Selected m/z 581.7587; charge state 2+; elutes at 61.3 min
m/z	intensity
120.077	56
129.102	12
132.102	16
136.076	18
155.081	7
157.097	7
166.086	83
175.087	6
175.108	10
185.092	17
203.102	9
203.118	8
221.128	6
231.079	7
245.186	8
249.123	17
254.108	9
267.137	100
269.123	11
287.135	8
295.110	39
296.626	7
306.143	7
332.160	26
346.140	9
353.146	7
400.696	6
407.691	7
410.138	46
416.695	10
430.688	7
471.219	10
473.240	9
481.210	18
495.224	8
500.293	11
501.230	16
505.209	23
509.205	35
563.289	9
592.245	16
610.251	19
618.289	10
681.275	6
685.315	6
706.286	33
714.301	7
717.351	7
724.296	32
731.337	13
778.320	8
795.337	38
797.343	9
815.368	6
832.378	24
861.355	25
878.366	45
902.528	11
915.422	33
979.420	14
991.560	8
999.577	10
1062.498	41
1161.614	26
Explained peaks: 166.09 y1 +F, 267.14 y2 +T, 295.11 b2 +M[Oxidation]F, 410.14 b3 +D, 509.21 b4 +V, 610.25 b5 +T, 724.30 b6 +N, 795.34 b7 +A, 249.12 y2-H2O, 346.14 b3-CH4SO, 592.25 b5-H2O, 706.29 b6-H2O, 731.34 b7-CH4SO, 832.38 b8-CH4SO, 878.37 b8-H2O, 979.42 b9-H2O, 481.21 a4, 175.11 int TT-CO, 185.09 int TT-H2O, 203.10 int TT, 269.12 int TNA-H2O, 287.14 int TNA
Shortlist:
- M[Oxidation]FDVTNATTF (near certain)
Calculated monoisotopic mass: 1161.5012 Da
Precursor error: +1.4 ppm
Bonds covered: 8 of 9
From protein: Ras-related protein Rab-7L1 (RAB29, O14966)
Residues: 87-96
Taxon: Homo sapiens
Precursor neutral mass: 1161.503 Da
Order not shown by the fragments: M1-F2

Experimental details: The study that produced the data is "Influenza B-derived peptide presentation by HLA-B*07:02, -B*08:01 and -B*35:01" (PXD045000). The sample material stems from Homo sapiens. Sample conditions: strain: C1R.B*07:02; material: B-lymphoblastoid cells; genotype: transfected with HLA-B*07:02; treatment: uninfected; extract: HLA class I peptides immunopurified with W6/32 antibody; fraction: pool 3. Enzyme field: none; sample not digested. Recorded on Q Exactive.